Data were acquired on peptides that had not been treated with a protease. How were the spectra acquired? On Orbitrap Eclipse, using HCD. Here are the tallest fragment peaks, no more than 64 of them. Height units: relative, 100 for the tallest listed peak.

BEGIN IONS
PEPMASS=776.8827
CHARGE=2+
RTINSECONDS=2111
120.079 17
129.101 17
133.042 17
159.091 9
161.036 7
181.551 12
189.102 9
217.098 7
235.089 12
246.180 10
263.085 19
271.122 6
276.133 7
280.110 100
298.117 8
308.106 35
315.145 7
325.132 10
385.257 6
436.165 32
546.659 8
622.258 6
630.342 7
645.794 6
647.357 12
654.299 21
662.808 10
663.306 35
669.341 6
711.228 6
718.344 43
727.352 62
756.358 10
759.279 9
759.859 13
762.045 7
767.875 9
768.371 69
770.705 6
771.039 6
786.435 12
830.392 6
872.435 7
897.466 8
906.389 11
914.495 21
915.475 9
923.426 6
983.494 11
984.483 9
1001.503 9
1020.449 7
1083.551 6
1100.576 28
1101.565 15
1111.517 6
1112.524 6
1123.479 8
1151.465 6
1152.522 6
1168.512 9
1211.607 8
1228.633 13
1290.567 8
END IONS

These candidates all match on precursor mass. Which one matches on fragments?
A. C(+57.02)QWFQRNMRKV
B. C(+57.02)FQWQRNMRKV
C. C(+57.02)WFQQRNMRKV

Candidate B, C(+57.02)FQWQRNMRKV. Matched fragment ions of the b and y series: 7 for A, 9 for B and 7 for C.

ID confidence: very strong, 99%
Ion assignments: 246.180 y2, 647.357 y5, 308.106 b2, 436.165 b3, 906.389 b6, 1020.449 b7, 1151.465 b8, 654.299 b9 2+, 718.344 b10 2+, 385.257 y3-NH3, 630.342 y5-NH3, 786.435 y6-NH3, 914.495 y7-NH3, 1100.576 y8-NH3, 1228.633 y9-NH3, 1290.567 b9-NH3, 645.794 b9-NH3 2+, 133.042 a1, 280.110 a2, 767.875 prec-H2O 2+, 768.371 prec-NH3 2+, 276.133 internal-FQ, 315.145 internal-QW, 120.079 imm. F, 159.091 imm. W